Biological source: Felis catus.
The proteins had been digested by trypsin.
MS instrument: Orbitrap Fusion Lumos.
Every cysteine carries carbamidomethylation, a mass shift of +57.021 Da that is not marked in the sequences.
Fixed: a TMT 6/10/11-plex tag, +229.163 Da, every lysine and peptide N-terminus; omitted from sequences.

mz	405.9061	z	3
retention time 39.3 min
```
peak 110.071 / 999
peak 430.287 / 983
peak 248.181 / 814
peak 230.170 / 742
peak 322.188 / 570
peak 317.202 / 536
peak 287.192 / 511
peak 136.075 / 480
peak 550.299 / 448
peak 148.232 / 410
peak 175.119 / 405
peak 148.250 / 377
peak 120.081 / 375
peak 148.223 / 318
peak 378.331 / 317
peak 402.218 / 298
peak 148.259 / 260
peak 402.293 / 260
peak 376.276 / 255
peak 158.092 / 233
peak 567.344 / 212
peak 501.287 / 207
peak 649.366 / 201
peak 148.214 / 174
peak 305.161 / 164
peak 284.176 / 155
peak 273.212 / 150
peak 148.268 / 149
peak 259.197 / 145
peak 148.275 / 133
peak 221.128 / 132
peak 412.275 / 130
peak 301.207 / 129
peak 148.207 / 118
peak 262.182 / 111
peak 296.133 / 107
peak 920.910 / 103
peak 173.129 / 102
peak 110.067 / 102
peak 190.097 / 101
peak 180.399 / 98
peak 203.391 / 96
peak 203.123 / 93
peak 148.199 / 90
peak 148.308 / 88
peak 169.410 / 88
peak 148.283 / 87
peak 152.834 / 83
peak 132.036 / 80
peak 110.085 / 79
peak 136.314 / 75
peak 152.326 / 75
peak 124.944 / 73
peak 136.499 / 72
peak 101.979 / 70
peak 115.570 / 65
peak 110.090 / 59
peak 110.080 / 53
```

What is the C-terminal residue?
Arginine, symbol R.

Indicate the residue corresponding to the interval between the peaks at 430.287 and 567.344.
The residue matching the gap of 137.057 is histidine (H), residue mass 137.059.

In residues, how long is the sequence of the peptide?
Peptide length = 8 residues.

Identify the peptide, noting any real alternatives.
  SLHVVEFR, 99%

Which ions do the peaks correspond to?
110.071 imm. H
430.287 b2
230.170 tag ion
322.188 y2
317.202 b1
550.299 y4
175.119 y1
120.081 imm. F
402.293 a2
158.092 y1-NH3
567.344 b3
649.366 y5
305.161 y2-NH3
284.176 b3++
412.275 b2-H2O

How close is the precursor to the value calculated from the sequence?
Theoretical m/z 405.9064; mass error -0.8 ppm.

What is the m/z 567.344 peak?
Assignment for m/z 567.344: b3, i.e. the first 3 residues (SLH), charge 1+.

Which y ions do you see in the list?
y1, y2, y4 and y5.

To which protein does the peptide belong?
Small ribosomal subunit protein uS5m (A0ABI7XX25), residues 511 to 518 (not unique: other genes encoding it, 1).